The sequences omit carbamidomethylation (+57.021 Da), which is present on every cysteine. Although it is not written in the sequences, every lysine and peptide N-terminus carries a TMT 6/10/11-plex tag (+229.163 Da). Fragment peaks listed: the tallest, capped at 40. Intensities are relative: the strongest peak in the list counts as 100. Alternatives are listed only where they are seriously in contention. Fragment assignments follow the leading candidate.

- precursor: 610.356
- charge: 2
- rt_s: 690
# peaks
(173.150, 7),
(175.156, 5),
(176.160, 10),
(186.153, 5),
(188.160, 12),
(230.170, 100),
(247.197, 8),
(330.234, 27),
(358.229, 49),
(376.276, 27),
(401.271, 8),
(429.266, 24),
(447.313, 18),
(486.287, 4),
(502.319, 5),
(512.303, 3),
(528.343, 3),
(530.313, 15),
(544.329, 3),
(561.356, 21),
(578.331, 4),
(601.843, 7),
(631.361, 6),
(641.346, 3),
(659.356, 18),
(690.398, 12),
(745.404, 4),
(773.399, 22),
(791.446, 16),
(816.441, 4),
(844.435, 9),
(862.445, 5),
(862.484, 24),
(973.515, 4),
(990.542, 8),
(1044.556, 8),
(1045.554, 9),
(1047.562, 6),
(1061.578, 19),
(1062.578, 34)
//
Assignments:
- y1, 376.276
- y2, 447.313
- y3, 561.356
- y4, 690.398
- y5, 791.446
- y6, 862.484
- b1, 358.229
- b2, 429.266
- b3, 530.313
- b4, 659.356
- b5, 773.399
- b6, 844.435
- y3-NH3, 544.329
- b3-H2O, 512.303
- b4-H2O, 641.346
- a1, 330.234
- a2, 401.271
- a3, 502.319
- a4, 631.361
- a5, 745.404
- a6, 816.441
- p-NH3^2, 601.843
- whole tag, 230.170
What it could be:
  QATENAK, very high, 99%
Share of listed intensity explained: 74%
From protein: Elongation factor 1-gamma (EEF1G, P26641)
Protein positions: 126-132
Organism: Homo sapiens
Precursor neutral mass: 1218.697 Da
Residues the ladder does not order: none

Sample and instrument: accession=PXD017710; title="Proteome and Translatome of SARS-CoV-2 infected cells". The sample is from Homo sapiens. Recorded for this sample: run type: fraction series; material: cells; fraction: 3. Proteolysis was carried out with trypsin. Precursors were fragmented using HCD; instrument: Q Exactive HF.